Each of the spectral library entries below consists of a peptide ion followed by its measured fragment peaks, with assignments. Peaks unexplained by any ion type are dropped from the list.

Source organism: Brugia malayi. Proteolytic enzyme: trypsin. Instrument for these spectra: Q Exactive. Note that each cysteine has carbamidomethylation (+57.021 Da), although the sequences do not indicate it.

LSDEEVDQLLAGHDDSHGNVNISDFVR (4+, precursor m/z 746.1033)
101.071 17 immonium Q
102.055 23 immonium E
110.071 91 immonium H
120.080 59 immonium F
173.128 37 a2
175.118 31 y1
183.112 16 b2-18
201.122 63 b2
203.065 24 int. SD
217.081 15 int. DE-28
244.091 22 int. DQ
245.075 45 int. DE
298.137 15 b3-18
332.107 14 int. SDE
343.159 22 int. VDQ
357.174 17 int. DQL
374.116 23 int. DEE
421.254 42 y3
613.947 21 y17^3
623.308 28 y5
672.831 18 y12^2
673.333 18 y12^2 iso1
741.843 42 p-17^4
742.097 42 p-17^4 iso1
770.365 22 y21^3
770.695 36 y21^3 iso1
803.388 17 y22^3
803.716 45 y22^3 iso1
846.398 31 y23^3
850.438 21 y7
884.897 37 y16^2
889.414 20 y24^3
920.416 16 y17^2
927.756 48 y25^3
928.094 100 y25^3 iso1
956.770 21 y26^3
976.959 34 y18^2
1033.504 16 y19^2
1120.564 22 y10
How sure: secure

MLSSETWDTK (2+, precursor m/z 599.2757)
102.055 8 immonium E
104.053 28 immonium M
129.102 10 y1-18
130.086 3 y1-17
147.112 8 y1
159.091 8 immonium W
173.128 3 int. LS-28
201.123 5 int. LS
217.081 6 int. SE
217.136 100 a2
245.131 32 b2
248.160 15 y2
332.163 6 b3
363.186 5 y3
549.263 8 y4
590.268 10 p-18^2
650.311 8 y5
779.351 4 y6
866.383 12 y7
935.409 5 y8-18
953.418 81 y8
1066.504 12 y9
How sure: secure

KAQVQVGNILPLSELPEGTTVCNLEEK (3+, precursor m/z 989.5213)
102.055 8 immonium E
129.102 21 y1-18
130.086 10 y1-17
133.043 12 immonium C(cam)
147.112 8 y1
182.128 8 b2-18
183.148 58 int. LP-28
199.107 14 int. PE-28
200.102 7 int. AQ
200.139 14 b2
201.123 10 int. LS
211.143 25 int. LP
217.081 10 int. SE
227.102 12 int. PE
228.133 18 int. QV
275.079 13 int. CN
276.154 10 y2
280.164 29 int. PLS-18
284.123 16 int. PEG
285.155 7 int. QVG
298.174 19 int. PLS
328.197 9 b3
330.164 14 int. LSE
339.165 8 int. NLE-18
357.175 7 int. NLE
385.169 7 int. PEGT
387.186 11 y3-18
405.196 10 y3
427.218 24 int. PLSE
469.771 7 b9^2
470.273 8 b9^2 iso1
540.300 14 int. PLSEL
555.320 11 b5
654.389 17 b6
688.818 60 y12^2
730.412 16 b14-18^2
739.417 16 b14^2
792.351 24 y6
795.958 18 b15^2
796.465 25 b15^2 iso1
825.450 21 b8
891.417 14 y7
938.536 42 b9
958.460 12 y17^2
992.466 9 y8
1051.620 90 b10
1150.534 14 y10
1358.613 10 y12-18
1376.630 100 y12
1590.902 19 b15
1591.901 20 b15 iso1
How sure: secure

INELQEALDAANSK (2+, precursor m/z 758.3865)
101.071 16 immonium Q
102.055 16 immonium E
129.102 16 y1-18
130.086 6 y1-17
143.081 6 int. AA
147.113 16 y1
186.087 7 int. AN
187.071 9 int. DA
200.139 11 a2
201.087 5 int. EA
211.107 21 b2-17
216.097 10 int. NE-28
216.134 6 y2-18
226.082 17 int. NE-18
228.134 86 b2
229.118 9 int. LD
234.144 29 y2
240.097 7 int. QE-18
242.149 11 int. LQ
244.092 41 int. NE
258.108 17 int. QE
300.155 15 int. ALD
311.135 6 int. QEA-18
329.144 13 int. QEA
331.160 10 y3-17
339.165 10 b3-18
340.149 18 b3-17
348.187 31 y3
353.181 7 int. ELQ-18
357.176 100 b3
371.191 14 int. ELQ
419.224 25 y4
453.235 6 b4-17
470.260 17 b4
485.234 9 int. NELQ
490.261 36 y5
581.293 6 b5-17
598.318 9 b5
605.287 36 y6
701.842 7 y13^2
718.371 35 y7
727.360 9 b6
749.379 13 p-18^2
749.871 12 p-17^2
789.408 53 y8
798.396 10 b7
918.451 62 y9
1028.495 8 y10-18
1029.483 22 y10-17
1046.509 55 y10
1159.593 34 y11
1288.634 26 y12
How sure: secure